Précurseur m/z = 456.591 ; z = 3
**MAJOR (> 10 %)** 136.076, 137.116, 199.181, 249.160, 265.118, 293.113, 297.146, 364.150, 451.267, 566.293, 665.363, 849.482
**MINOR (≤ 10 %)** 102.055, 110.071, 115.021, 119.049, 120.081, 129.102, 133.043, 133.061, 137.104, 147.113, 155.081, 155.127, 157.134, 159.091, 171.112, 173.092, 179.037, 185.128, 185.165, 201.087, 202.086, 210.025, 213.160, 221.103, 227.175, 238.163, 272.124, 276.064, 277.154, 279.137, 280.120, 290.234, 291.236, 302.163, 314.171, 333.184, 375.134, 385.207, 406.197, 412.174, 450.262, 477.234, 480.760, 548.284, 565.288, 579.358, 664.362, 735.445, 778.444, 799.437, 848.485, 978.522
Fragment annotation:
ion	m/z
y1	155.127
y2	291.236
y3	451.267
y4	566.293
y5	665.363
y5(2+)	333.184
y6	778.444
y7	849.482
y8	978.522
b2	227.175
y1-H2O	137.116
y4-H2O	548.284
y8-H2O(2+)	480.760
a2	199.181
internal AL-CO	157.134
internal EA-CO	173.092
internal AL	185.128
internal LV-CO	185.165
internal EA	201.087
internal LV	213.160
internal LY-CO	249.160
internal YE-CO	265.118
internal DC[Carbamidomethyl]	276.064
internal LY	277.154
internal YE	293.113
internal C[Carbamidomethyl]K[Label:13C(6)15N(2)]	297.146
internal EAL	314.171
internal YEA	364.150
internal VDC[Carbamidomethyl]	375.134
internal LYE	406.197
internal DC[Carbamidomethyl]K[Label:13C(6)15N(2)]	412.174
internal LYEA	477.234
imm(E)	102.055
imm(C(cam))	133.043
imm(Y)	136.076
Rank 1: LLYEALVDC[Carbamidomethyl]K[Label:13C(6)15N(2)]K[Label:13C(6)15N(2)]
How sure: 0.99
Modified residues: carbamidomethylation on C9, a heavy SILAC label on K10 and a heavy SILAC label on K11; Formula: C49[13C]12H102N10[15N]4O18S; Calculated mass: 1366.7501 Da; Explained intensity: 83%; Cleavages seen: 9 of 10; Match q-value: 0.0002; Source protein: Eukaryotic translation initiation factor 3 subunit M (EIF3M, Q7L2H7); Observed mass: 1366.751 Da; Order not fixed by the main ion series: none

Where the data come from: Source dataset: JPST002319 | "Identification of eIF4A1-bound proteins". In terms of species, the sample is from Homo sapiens. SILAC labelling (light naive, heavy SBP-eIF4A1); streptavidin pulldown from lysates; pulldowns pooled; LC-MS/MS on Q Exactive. Experimental condition: strain: HEK293; material: cells; extract: streptavidin pulldown; silac mix: light naive cells vs heavy SBP-tagged eIF4A1-expressing cells. The digestion used trypsin. Spectrometer: Q Exactive.